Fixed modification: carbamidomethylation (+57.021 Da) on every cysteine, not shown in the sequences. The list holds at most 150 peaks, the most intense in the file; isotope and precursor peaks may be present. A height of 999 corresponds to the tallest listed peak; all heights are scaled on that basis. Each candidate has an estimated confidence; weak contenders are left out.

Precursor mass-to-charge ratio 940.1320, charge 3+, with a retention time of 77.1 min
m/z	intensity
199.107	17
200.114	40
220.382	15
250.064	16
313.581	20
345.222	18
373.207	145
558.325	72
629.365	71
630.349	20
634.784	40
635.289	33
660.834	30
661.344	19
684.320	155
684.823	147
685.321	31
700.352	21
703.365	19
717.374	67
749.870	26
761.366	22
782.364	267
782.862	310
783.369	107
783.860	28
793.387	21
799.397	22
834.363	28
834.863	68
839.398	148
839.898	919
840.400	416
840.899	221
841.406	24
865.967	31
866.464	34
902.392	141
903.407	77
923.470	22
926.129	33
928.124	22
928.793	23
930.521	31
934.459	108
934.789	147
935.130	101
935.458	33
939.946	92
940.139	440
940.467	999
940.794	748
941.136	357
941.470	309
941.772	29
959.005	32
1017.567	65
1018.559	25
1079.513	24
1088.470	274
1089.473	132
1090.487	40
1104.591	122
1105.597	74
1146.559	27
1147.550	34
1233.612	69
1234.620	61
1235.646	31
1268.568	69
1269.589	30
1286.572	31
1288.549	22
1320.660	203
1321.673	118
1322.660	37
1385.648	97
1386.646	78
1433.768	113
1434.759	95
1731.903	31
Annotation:
m/z 199.107: int(PT)
m/z 200.114: b(1)
m/z 373.207: y(3)
m/z 558.325: y(5)
m/z 629.365: y(6)
m/z 634.784: b(12)-H2O^2
m/z 635.289: b(12)-H2O^2 isotope
m/z 660.834: y(13)^2
m/z 684.320: b(13)-H2O^2
m/z 684.823: b(13)-H2O^2 isotope
m/z 685.321: b(13)-H2O^2 2nd isotope
m/z 717.374: y(14)^2
m/z 749.870: b(14)^2
m/z 793.387: b(15)^2
m/z 865.967: y(17)^2
m/z 866.464: y(17)^2 isotope
m/z 902.392: b(9)
m/z 930.521: y(9)
m/z 934.459: precursor-NH3^3
m/z 934.789: precursor-NH3^3 isotope
m/z 935.130: precursor-NH3^3 2nd isotope
m/z 935.458: precursor-NH3^3 3rd isotope
m/z 940.139: precursor^3
m/z 940.467: precursor^3 isotope
m/z 940.794: precursor^3 2nd isotope
m/z 941.136: precursor^3 3rd isotope
m/z 959.005: y(18)^2
m/z 1017.567: y(10)
m/z 1088.470: b(10)
m/z 1089.473: b(10) isotope
m/z 1104.591: y(11)
m/z 1105.597: y(11) isotope
m/z 1233.612: y(12)
m/z 1234.620: y(12) isotope
m/z 1268.568: b(12)-H2O
m/z 1286.572: b(12)
m/z 1320.660: y(13)
m/z 1321.673: y(13) isotope
m/z 1385.648: b(13)
m/z 1386.646: b(13) isotope
m/z 1433.768: y(14)
Candidate sequences:
* [Carbamyl]-RVGAGDTSDWPTVLSESSTTVAGKPEK (high, 99%)
Mods: carbamylation on the N-terminus
Mass error: -1.4 ppm
Backbone bonds with an ion: 13 of 26
Source protein: Spindlin interactor and repressor of chromatin-binding protein (SPINDOC, Q9BUA3)
Location: 351-377
Taxon: Homo sapiens
Measured neutral mass: 2817.374 Da
Residues whose order the peaks leave open: V2-D9, P11-T12, T19-V21, G23-K24, P25-K27

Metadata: Source species: Homo sapiens. Sample conditions: strain: U2OS; treatment: untreated; time: 0 h; extract: His10-SUMO-2 conjugate purification (denaturing). The digesting enzyme was trypsin. Fragmentation mode: HCD.